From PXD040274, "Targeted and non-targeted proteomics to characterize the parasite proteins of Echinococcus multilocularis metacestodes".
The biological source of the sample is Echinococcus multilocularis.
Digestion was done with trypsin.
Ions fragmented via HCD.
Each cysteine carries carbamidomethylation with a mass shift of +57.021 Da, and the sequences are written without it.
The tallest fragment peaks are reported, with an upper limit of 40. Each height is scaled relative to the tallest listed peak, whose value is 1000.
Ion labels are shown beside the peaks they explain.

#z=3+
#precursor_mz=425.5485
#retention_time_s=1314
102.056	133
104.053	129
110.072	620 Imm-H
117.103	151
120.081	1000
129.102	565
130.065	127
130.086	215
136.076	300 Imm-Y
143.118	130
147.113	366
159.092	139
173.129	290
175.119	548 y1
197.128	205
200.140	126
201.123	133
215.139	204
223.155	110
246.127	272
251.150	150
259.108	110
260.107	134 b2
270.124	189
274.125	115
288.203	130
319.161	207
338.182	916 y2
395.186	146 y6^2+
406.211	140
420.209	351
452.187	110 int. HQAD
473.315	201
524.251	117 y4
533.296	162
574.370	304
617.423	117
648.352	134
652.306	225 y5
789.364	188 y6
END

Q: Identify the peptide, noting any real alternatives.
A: VCLLHQADYR, 99%

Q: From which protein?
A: Sepiapterin reductase (EmuJ_001041150, A0A068YKK2), residues 308 to 317.

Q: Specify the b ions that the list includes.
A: b2.

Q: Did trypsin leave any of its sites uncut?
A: No site was missed.

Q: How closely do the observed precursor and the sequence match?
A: The m/z should be 425.5485 in theory, so the error is -0.1 ppm.